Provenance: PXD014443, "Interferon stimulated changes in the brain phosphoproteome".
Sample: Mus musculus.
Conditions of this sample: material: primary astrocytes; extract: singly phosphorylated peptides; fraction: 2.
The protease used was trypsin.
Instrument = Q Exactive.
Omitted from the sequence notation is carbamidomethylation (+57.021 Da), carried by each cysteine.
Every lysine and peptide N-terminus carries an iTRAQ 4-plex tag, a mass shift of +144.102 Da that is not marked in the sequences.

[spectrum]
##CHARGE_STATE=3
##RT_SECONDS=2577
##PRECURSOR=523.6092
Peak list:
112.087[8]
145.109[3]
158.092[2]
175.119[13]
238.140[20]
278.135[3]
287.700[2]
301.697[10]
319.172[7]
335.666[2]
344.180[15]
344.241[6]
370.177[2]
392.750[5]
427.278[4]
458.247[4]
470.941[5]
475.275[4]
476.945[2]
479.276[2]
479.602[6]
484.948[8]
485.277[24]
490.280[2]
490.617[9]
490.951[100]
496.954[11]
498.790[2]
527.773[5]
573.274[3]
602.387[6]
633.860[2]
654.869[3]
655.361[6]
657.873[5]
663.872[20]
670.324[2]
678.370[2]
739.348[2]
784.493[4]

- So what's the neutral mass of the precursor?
  Subtract 1.00728 from the m/z and multiply the result by 3: 1567.806 Da.

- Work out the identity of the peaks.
  175.119 → y1
319.172 → y3
475.275 → y4
238.140 → y4++
344.180 → y6++
602.387 → b3
301.697 → b3++
158.092 → y1-NH3
458.247 → y4-NH3
573.274 → y5-NH3
670.324 → y6-NH3
335.666 → y6-NH3++
527.773 → y10-H3PO4++
784.493 → b5-H3PO4
392.750 → b5-H3PO4++
498.790 → b7-H3PO4++
490.951 → precursor-H3PO4+++
112.087 → immonium R-NH3
145.109 → intact tag

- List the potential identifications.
  * KANLS(+79.97)PDRGSR, probability 0.99

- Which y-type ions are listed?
  y1, y3, y4 and y6.